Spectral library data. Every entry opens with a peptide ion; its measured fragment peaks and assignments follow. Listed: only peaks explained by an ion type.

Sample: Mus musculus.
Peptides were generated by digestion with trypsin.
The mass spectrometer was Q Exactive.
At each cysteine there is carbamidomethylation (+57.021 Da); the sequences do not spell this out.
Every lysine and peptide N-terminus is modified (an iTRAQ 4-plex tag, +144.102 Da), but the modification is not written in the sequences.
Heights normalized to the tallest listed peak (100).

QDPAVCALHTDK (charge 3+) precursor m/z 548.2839
(110.071 m/z, 50) = H immonium
(133.043 m/z, 9) = C(cam) immonium
(145.108 m/z, 27) = intact tag
(169.097 m/z, 6) = internal-PA
(291.215 m/z, 100) = y1
(313.672 m/z, 12) = y4-H2O^2
(322.677 m/z, 11) = y4^2
(388.195 m/z, 24) = b2
(406.241 m/z, 13) = y2
(507.289 m/z, 35) = y3
(556.284 m/z, 23) = b4
(626.338 m/z, 9) = y4-H2O
(644.349 m/z, 21) = y4
(655.355 m/z, 24) = b5
(757.433 m/z, 7) = y5
(815.384 m/z, 9) = b6
(886.420 m/z, 11) = b7
Conf.: firm, 99%

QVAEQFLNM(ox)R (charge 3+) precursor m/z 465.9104
(102.055 m/z, 17) = E immonium
(120.081 m/z, 100) = F immonium
(145.109 m/z, 45) = intact tag
(158.092 m/z, 18) = y1-NH3
(175.119 m/z, 62) = y1
(273.168 m/z, 38) = b1
(372.199 m/z, 40) = y3-CH4SO
(372.237 m/z, 30) = b2
(436.198 m/z, 22) = y3
(443.273 m/z, 45) = b3
(485.283 m/z, 49) = y4-CH4SO
(549.281 m/z, 21) = y4
(553.272 m/z, 18) = y9-H2O^2
(572.316 m/z, 37) = b4
(632.350 m/z, 26) = y5-CH4SO
Conf.: firm, 99%

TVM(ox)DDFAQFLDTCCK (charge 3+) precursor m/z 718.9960
(101.071 m/z, 9) = Q immonium
(120.081 m/z, 100) = F immonium
(145.108 m/z, 10) = intact tag
(200.103 m/z, 10) = internal-AQ
(233.164 m/z, 9) = internal-FL-CO
(261.160 m/z, 5) = internal-FL
(291.215 m/z, 43) = y1
(345.225 m/z, 11) = b2
(376.186 m/z, 6) = internal-FLD
(451.246 m/z, 40) = y2
(461.712 m/z, 6) = y6-H2O^2
(492.259 m/z, 14) = b3
(543.289 m/z, 7) = b4-CH4SO
(607.289 m/z, 16) = b4
(611.275 m/z, 24) = y3
(658.316 m/z, 21) = b5-CH4SO
(712.324 m/z, 31) = y4
(722.315 m/z, 75) = b5
(805.387 m/z, 9) = b6-CH4SO
(809.340 m/z, 12) = y5-H2O
(827.351 m/z, 61) = y5
(841.384 m/z, 14) = a6
(869.382 m/z, 57) = b6
(876.423 m/z, 10) = b7-CH4SO
(940.424 m/z, 52) = b7
(1004.479 m/z, 10) = b8-CH4SO
(1068.480 m/z, 22) = b8
(1087.505 m/z, 12) = y7
Conf.: firm, 99%

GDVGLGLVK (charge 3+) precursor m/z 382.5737
(143.118 m/z, 18) = internal-GL-CO
(145.108 m/z, 15) = intact tag
(171.113 m/z, 4) = internal-GL
(202.130 m/z, 4) = b1
(291.215 m/z, 100) = y1
(317.157 m/z, 60) = b2
(388.231 m/z, 9) = a3
(390.283 m/z, 66) = y2
(416.226 m/z, 23) = b3
(473.248 m/z, 83) = b4
(503.368 m/z, 5) = y3
(558.337 m/z, 10) = a5
(560.389 m/z, 12) = y4
(586.332 m/z, 9) = b5
(643.353 m/z, 18) = b6
Conf.: firm, 99%